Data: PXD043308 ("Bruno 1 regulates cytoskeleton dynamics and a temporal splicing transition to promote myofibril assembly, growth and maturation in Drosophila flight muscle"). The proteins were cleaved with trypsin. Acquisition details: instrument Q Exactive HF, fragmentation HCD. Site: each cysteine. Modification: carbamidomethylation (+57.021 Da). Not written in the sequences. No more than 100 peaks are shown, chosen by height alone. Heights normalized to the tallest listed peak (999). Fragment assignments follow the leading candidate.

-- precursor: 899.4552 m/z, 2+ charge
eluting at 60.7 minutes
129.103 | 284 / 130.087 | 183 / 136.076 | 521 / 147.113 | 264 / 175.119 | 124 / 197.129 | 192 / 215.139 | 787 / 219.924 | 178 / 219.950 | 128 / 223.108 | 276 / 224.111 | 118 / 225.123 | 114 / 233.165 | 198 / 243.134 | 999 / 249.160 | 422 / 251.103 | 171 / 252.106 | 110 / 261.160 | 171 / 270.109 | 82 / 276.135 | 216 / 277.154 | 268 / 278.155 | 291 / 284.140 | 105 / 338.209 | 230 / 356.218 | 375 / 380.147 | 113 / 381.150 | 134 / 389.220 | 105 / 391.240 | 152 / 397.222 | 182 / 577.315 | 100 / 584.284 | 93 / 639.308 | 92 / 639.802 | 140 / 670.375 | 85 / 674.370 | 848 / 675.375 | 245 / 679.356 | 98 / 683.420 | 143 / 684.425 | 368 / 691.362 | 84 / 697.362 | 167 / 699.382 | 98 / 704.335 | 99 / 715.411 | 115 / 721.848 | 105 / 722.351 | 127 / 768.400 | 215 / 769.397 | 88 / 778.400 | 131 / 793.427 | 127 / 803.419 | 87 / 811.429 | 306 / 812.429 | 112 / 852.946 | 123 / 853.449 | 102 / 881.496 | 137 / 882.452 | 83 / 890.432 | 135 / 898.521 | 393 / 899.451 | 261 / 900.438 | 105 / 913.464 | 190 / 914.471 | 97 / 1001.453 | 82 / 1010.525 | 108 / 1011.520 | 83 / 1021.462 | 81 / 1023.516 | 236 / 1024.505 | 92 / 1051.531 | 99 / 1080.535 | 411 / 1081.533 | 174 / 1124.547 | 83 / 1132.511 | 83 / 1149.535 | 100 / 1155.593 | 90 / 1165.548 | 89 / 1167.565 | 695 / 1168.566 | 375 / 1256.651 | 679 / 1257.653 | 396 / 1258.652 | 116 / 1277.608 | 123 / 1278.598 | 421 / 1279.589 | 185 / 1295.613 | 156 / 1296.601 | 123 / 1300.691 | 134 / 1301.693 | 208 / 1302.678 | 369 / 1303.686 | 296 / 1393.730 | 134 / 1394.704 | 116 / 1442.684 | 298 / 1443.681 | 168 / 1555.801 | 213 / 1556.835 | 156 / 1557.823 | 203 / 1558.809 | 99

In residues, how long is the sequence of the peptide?
Residues: 15.

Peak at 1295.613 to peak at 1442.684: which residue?
The two peaks differ by 147.071; this matches phenylalanine (F), residue mass 147.068.

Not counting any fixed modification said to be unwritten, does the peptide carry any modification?
No, none to report.

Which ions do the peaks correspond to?
y(1) 147.11 | y(2) 278.16 | y(3) 391.24 | y(4) 577.32 | y(5) 674.37 | y(6) 811.43 | y(8) 1023.52 | y(9) 1080.54 | y(10) 1167.57 | y(10) 2+ 584.28 | y(11) 1295.61 | y(12) 1442.68 | y(12) 2+ 721.85 | y(13) 1555.80 | y(13) 2+ 778.40 | b(2) 243.13 | b(3) 356.22 | b(10) 1124.55 | b(12) 2+ 704.34 | y(1)-H2O 129.10 | y(1)-NH3 130.09 | y(10)-H2O 1149.54 | y(11)-H2O 1277.61 | y(11)-NH3 1278.60 | y(11)-H2O 2+ 639.31 | y(11)-NH3 2+ 639.80 | b(2)-H2O 225.12 | b(3)-H2O 338.21 | a(2) 215.14 | precursor-H2O 2+ 890.43 | precursor 2+ 899.45 | internal-LF-CO 233.17 | internal-LF 261.16 | internal-GPD 270.11 | internal-FQ 276.14 | internal-PW 284.14 | internal-LFQ 389.22 | internal-PWL 397.22 | y(5) isotope 675.38 | y(12) 2+ isotope 722.35 | y(6) isotope 812.43 | y(9) isotope 1081.53 | y(10) isotope 1168.57 | y(12) isotope 1443.68

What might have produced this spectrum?
EILFQSGPDHPWLMK
How sure: near certain, 99%

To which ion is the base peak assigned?
At m/z 243.134 the ion is b(2), which denotes the first 2 residues (EI), charge 1+.

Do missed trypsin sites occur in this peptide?
Missed sites: 0.

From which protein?
FXNA-like protease (CG9416-PA, Q8MT48), residues 238 to 252.

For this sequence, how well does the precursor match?
Calculated m/z 899.4533 implies an error of +2.2 ppm.